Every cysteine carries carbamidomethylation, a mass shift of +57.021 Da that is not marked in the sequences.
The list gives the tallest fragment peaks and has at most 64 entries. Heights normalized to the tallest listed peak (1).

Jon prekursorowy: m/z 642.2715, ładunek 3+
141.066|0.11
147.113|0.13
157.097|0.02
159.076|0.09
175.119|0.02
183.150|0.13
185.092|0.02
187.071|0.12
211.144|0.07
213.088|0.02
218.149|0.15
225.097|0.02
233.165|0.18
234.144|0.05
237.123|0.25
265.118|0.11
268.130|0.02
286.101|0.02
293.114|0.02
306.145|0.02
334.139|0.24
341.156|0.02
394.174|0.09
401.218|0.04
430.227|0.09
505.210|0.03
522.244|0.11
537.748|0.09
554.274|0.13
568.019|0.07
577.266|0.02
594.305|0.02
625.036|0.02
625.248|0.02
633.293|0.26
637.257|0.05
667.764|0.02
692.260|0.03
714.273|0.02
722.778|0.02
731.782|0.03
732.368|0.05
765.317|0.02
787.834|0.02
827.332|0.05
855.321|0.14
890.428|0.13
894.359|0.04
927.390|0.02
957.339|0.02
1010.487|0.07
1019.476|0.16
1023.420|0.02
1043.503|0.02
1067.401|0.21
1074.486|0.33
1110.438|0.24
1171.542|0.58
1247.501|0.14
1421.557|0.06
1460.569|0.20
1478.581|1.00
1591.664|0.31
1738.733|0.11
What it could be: {"ADFIGSSHSEEQDQCSK": 0.99}
Elemental formula: C77H117N23O33S; Theoretical neutral mass: 1923.7905 Da; Intensity explained: 43%; Cleavages seen: 14 of 16; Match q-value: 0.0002; Source protein: Netrin unc-6 (unc-6, P34710); Species: Caenorhabditis elegans; Neutral mass: 1923.793 Da; Order not fixed by the main ion series: S9-E10, D13-Q14
Marked peaks: 1478.581 -> y13+ | 1591.664 -> y14+ | 334.139 -> b3+ | 1110.438 -> y9+ | 1460.569 -> y13-H2O+ | 1247.501 -> y10+ | 147.113 -> y1+ | 187.071 -> b2+ | 1738.733 -> y15+ | 159.076 -> a2+ | 394.174 -> y3+ | 1421.557 -> y12+ | 637.257 -> y5+ | 234.144 -> y2+ | 894.359 -> y7+ | 505.210 -> y4-NH3+ | 927.390 -> y16++ | 225.097 -> internal SH | 765.317 -> y6+ | 306.145 -> a3+ | 667.764 -> y11++

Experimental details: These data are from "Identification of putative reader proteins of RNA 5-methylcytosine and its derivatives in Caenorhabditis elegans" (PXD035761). The sample originates from Caenorhabditis elegans. Sample conditions: material: whole worm lysate, RNA bait pulldown; time: gravid adult; medium: NGM plates with E. coli HB101. Proteins were cut into peptides with trypsin. Instrument of acquisition: Q Exactive. Multiply charged fragments may be listed at their singly charged m/z, since the data were charge-deconvoluted.